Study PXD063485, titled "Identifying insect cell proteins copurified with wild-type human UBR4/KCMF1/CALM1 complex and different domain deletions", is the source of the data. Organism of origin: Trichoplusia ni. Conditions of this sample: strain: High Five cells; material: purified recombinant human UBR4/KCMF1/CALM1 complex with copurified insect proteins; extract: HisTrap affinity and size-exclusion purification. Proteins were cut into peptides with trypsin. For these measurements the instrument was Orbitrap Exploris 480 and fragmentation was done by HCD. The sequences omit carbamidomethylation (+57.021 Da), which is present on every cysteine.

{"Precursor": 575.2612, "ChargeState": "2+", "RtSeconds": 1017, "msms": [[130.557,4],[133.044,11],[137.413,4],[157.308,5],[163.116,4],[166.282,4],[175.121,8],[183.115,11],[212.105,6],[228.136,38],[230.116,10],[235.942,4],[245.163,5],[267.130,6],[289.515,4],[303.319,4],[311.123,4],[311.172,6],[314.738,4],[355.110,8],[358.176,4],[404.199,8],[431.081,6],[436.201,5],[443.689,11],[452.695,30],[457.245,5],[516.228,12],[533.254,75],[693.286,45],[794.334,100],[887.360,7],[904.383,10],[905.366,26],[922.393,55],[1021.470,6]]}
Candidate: GAVQTCPTCR, near certain
Formula: C44H76N16O16S2; Monoisotopic mass: 1148.5067 Da; Share of listed intensity explained: 79%; From protein: DnaJ homolog subfamily A member 1 (LOC113500490, A0A7E5W8U8); Position in protein: 151-160; Species: Trichoplusia ni; Neutral mass: 1148.508 Da; Residues whose order the peaks leave open: G1-A2, T8-C9
Annotated peaks: 133.04 [imm. C(cam)] | 175.12 [y1] | 212.11 [int. QT-H2O] | 228.14 [b3] | 230.12 [int. QT] | 436.20 [y3] | 452.70 [y7-H2O^2] | 457.25 [b5] | 516.23 [y4-NH3] | 533.25 [y4] | 693.29 [y5] | 794.33 [y6] | 904.38 [y7-H2O] | 905.37 [y7-NH3] | 922.39 [y7] | 1021.47 [y8]